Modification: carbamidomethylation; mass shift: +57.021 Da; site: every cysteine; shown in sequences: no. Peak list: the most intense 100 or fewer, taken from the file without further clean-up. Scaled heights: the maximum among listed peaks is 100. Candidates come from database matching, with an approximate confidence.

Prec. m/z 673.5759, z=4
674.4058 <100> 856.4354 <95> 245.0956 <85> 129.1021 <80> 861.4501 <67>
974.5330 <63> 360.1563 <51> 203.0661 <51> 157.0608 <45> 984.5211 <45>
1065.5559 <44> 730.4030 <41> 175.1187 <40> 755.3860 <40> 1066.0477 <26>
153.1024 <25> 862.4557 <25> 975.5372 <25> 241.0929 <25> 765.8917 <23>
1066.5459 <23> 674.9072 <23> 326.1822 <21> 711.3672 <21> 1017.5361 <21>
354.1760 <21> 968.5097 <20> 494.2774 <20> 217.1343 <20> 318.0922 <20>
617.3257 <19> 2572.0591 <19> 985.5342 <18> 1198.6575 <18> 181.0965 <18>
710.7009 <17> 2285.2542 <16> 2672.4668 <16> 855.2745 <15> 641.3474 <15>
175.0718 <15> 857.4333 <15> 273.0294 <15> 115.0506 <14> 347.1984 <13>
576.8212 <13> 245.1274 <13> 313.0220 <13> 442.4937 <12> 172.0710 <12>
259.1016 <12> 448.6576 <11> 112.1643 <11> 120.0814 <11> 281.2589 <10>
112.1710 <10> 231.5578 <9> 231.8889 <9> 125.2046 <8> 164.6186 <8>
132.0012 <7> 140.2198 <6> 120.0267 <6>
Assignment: SDDPM[Oxidation]PFDIKAEMTLKTNFFATR (95%) or SDDPMPFDIKAEM[Oxidation]TLKTNFFATR (5%)
Formula: C119H183N29O38S2
Mass error: +0.9 ppm
Protein's organism: Homo sapiens
Stretches of unproven order: S1-D2, P4-M5, P6-M13, T14-L15, A21-T22
Labelled peaks, taking the likeliest candidate: [(120.08, "immonium F"), (175.07, "a2"), (175.12, "y1"), (203.07, "b2"), (318.09, "b3"), (347.20, "y3"), (360.16, "int PFD"), (494.28, "y4"), (641.35, "y5"), (710.70, "y18 3+"), (755.39, "y6"), (856.44, "y7"), (857.43, "y7 isotope"), (984.52, "y8"), (1065.56, "y18 2+"), (1198.66, "y10")]

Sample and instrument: The biological material was derived from Homo sapiens. enzyme=trypsin. Fragmentation type: HCD.